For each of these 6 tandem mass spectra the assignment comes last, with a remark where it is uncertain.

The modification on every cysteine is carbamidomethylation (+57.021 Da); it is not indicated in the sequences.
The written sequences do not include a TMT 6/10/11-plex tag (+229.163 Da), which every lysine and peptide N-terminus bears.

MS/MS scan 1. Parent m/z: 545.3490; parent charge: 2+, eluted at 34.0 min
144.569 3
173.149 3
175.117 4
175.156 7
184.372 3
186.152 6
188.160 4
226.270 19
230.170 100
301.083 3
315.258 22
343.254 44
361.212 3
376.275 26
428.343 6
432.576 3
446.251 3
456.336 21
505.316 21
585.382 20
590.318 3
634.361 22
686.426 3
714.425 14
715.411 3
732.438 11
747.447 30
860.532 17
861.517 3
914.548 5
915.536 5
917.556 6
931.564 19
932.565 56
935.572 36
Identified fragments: none
Best match: no reliable match

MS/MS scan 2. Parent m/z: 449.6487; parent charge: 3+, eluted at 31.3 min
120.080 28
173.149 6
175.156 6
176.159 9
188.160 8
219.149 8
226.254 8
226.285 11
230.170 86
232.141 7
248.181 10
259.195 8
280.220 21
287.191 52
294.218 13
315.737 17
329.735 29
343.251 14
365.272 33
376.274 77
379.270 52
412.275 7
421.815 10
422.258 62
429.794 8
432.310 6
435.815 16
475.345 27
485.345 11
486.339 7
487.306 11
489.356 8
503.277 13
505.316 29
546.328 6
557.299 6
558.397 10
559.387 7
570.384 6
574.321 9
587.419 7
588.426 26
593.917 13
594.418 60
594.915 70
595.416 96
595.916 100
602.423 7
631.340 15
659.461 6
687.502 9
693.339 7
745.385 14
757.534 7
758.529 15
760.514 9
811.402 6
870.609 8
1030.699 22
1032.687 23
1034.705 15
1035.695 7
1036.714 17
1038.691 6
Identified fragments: none
Best match: no peptide assigned

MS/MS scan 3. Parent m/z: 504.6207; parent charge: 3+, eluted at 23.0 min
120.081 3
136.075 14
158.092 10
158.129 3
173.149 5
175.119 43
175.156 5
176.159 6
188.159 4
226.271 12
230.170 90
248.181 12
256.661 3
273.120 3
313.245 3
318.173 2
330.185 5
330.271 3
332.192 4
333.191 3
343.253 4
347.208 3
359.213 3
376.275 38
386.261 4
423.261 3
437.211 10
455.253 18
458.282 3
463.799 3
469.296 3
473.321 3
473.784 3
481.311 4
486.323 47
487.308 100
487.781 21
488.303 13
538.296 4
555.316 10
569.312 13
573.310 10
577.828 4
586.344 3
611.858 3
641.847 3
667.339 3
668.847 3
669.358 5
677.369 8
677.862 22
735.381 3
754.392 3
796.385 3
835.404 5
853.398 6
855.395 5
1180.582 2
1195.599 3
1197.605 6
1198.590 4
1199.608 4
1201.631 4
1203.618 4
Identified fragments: {"y1": 175.119, "y4": 538.296, "y5": 667.339, "y6": 796.385, "b1": 359.213, "b3++": 423.261, "b4++": 487.781, "b5++": 569.312, "y1-NH3": 158.092, "immonium Y": 136.075, "whole tag": 230.170}
Best match: EKEEYISR (confidence 0.85)
Precursor error: +0.4 ppm | Bonds covered: 6 of 7 | From protein: Golgin subfamily A member 2 (GOLGA2, Q08379) | Protein's organism: Homo sapiens | Residues whose order the peaks leave open: I6-S7

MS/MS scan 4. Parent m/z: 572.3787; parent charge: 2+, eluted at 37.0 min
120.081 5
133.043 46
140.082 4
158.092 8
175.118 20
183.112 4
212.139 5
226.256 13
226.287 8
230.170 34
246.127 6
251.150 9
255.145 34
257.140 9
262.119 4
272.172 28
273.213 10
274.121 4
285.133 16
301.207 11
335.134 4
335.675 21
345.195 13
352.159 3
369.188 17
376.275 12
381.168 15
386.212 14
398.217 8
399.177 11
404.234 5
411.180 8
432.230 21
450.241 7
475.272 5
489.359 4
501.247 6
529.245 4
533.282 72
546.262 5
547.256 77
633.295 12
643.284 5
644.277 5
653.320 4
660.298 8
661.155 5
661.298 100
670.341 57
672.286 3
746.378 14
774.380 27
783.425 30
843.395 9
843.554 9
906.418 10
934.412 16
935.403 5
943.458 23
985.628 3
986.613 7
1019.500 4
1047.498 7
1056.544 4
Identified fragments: none
Best match: no reliable match

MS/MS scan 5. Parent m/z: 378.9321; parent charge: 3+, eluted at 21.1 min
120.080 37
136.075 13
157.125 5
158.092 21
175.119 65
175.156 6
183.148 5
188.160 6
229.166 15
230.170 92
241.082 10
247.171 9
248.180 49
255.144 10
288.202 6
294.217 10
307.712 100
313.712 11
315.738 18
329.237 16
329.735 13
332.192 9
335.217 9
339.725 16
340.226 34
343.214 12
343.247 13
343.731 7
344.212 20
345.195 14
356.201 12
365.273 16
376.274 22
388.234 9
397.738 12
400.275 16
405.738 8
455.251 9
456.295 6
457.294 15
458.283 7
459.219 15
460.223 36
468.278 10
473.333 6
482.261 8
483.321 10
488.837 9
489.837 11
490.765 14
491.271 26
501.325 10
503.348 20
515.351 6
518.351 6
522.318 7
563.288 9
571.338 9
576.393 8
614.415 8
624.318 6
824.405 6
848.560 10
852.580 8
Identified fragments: none
Best match: not identified

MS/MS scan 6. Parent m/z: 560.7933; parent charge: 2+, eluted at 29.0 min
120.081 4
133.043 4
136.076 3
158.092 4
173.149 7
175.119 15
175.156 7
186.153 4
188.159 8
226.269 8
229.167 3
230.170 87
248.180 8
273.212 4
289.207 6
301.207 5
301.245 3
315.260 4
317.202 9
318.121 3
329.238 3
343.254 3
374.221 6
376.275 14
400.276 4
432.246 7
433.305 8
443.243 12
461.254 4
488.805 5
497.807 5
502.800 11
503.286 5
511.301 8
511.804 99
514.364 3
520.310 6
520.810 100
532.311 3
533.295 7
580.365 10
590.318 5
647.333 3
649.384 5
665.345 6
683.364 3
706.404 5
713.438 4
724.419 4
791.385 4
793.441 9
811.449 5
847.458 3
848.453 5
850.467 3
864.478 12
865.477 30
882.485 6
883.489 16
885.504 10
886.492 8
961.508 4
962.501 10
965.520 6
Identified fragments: none
Best match: no confident match

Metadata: The sample comes from Homo sapiens. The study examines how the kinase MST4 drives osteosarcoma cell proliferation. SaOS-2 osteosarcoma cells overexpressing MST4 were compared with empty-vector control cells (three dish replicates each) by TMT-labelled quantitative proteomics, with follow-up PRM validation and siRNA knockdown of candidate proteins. Sample details: strain: SaOS-2; material: osteosarcoma cells; tmt mix: MST4 overexpression and empty vector control, three replicates each. For digestion, trypsin was used. Recorded with HCD fragmentation (instrument: Orbitrap Fusion).